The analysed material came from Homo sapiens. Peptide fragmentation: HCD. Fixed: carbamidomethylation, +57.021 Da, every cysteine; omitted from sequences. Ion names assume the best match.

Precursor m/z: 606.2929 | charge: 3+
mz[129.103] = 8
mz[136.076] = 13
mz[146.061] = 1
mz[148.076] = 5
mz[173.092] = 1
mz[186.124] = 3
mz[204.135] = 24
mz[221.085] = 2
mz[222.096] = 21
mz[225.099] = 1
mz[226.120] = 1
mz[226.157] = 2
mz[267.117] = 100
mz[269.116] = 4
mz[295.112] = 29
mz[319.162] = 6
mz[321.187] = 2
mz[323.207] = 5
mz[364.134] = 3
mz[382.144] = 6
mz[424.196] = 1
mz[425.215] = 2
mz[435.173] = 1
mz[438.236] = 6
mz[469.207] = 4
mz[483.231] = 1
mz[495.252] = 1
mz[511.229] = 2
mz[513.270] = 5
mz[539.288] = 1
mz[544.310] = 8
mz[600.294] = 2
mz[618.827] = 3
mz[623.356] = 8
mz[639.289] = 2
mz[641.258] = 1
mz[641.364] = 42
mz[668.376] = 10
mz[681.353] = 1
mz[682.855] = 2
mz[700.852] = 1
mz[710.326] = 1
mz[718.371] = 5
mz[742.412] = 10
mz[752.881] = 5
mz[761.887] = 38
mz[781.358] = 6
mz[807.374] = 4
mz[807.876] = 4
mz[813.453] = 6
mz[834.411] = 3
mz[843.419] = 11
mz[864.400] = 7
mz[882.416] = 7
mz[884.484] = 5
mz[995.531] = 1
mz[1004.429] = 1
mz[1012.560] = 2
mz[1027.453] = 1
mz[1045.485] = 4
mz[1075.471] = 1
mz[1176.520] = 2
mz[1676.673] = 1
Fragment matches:
m/z 204.135: y(2)
m/z 319.162: y(3)
m/z 544.310: y(5)
m/z 641.364: y(6)
m/z 321.187: y(6)(2+)
m/z 742.412: y(7)
m/z 813.453: y(8)
m/z 884.484: y(9)
m/z 618.827: y(12)(2+)
m/z 682.855: y(13)(2+)
m/z 718.371: y(14)(2+)
m/z 761.887: y(15)(2+)
m/z 843.419: y(16)(2+)
m/z 295.112: b(2)
m/z 382.144: b(3)
m/z 1004.429: b(9)
m/z 1075.471: b(10)
m/z 1176.520: b(11)
m/z 807.374: b(15)(2+)
m/z 129.103: y(1)-H2O
m/z 186.124: y(2)-H2O
m/z 623.356: y(6)-H2O
m/z 995.531: y(10)-NH3
m/z 752.881: y(15)-H2O(2+)
m/z 834.411: y(16)-H2O(2+)
m/z 364.134: b(3)-H2O
m/z 435.173: b(4)-H2O
m/z 267.117: a(2)
m/z 600.294: p-H2O(3+)
m/z 173.092: AT internal
m/z 225.099: SH internal
m/z 226.157: PK internal
m/z 323.207: PPK internal
m/z 424.196: AQSH internal
m/z 438.236: PPKD internal
m/z 136.076: imm. Y
m/z 807.876: b(15)(2+)+i
Top candidate: MYSAQSHQAATPPKDGK
Estimated confidence: high
Competing matches: nothing close
PTMs: none | Elemental formula: C77H121N23O26S | Theoretical neutral mass: 1815.8574 Da | Intensity explained: 80% | Bond coverage: 12 of 16 | Protein match: G-protein coupled receptor family C group 5 member C (GPRC5C, Q9NQ84) | Residues: 413-429 | Precursor neutral mass: 1815.857 Da | Residues whose order the peaks leave open: S6-Q8, P13-K14, G16-K17